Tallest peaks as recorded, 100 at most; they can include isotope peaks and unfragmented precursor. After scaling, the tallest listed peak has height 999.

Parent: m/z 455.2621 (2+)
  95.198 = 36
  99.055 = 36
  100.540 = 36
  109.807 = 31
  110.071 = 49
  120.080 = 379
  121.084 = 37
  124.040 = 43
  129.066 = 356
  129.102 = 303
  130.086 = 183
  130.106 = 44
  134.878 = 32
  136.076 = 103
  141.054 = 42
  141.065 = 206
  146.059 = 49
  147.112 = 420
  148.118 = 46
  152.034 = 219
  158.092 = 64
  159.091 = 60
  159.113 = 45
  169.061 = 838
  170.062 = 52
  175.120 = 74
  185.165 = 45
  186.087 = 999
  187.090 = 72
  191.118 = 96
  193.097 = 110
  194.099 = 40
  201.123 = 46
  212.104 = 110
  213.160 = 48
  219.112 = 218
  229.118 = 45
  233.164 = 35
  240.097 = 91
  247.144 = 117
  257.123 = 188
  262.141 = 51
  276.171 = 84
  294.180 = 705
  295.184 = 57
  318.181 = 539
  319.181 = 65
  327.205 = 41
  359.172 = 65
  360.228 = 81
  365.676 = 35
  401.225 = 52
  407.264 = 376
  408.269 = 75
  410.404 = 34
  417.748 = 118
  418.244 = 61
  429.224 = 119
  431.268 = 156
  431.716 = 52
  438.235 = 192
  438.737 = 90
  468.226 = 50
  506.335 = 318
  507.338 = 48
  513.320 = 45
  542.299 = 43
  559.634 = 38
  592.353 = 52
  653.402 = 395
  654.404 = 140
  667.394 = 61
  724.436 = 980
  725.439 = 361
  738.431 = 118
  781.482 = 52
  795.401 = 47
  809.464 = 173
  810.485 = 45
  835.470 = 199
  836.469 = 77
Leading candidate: GQAFVIFK (high, 90%); or GQAFVLFK (very low, 10%)
PTMs: none; Chemical formula: C45H68N10O10; Theoretical neutral mass: 908.5120 Da; Precursor mass error: -2.6 ppm; Share of listed intensity explained: 73%; Bonds covered: 6 of 7; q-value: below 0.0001; Observed mass: 908.510 Da; Order not fixed by the main ion series: G1-Q2
Assigned peaks (top candidate):
* 120.080 = imm. F
* 121.084 = imm. F 13C
* 129.102 = y_1-H2O
* 130.086 = y_1-NH3
* 130.106 = y_1-H2O 13C
* 147.112 = y_1
* 148.118 = y_1 13C
* 158.092 = a_2
* 169.061 = b_2-NH3
* 170.062 = b_2-NH3 13C
* 185.165 = internal-VI-CO
* 186.087 = b_2
* 187.090 = b_2 13C
* 191.118 = internal-AF-CO
* 213.160 = internal-VI
* 219.112 = internal-AF
* 240.097 = b_3-NH3
* 247.144 = internal-FV
* 257.123 = b_3
* 276.171 = y_2-H2O
* 294.180 = y_2
* 295.184 = y_2 13C
* 318.181 = internal-AFV
* 319.181 = internal-AFV 13C
* 327.205 = y_5++
* 360.228 = internal-FVI
* 407.264 = y_3
* 408.269 = y_3 13C
* 418.244 = y_7-NH3++
* 431.268 = internal-AFVI
* 506.335 = y_4
* 507.338 = y_4 13C
* 653.402 = y_5
* 654.404 = y_5 13C
* 724.436 = y_6
* 725.439 = y_6 13C
* 835.470 = y_7-NH3
* 836.469 = y_7-NH3 13C

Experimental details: organism=Cricetulus griseus. Recorded for this sample: strain: CHO-K1 (monoclonal antibody producing); material: cells; medium: SFM-II; treatment: 37 °C (no shift). For digestion, trypsin was used. Acquisition: HCD on Orbitrap Eclipse.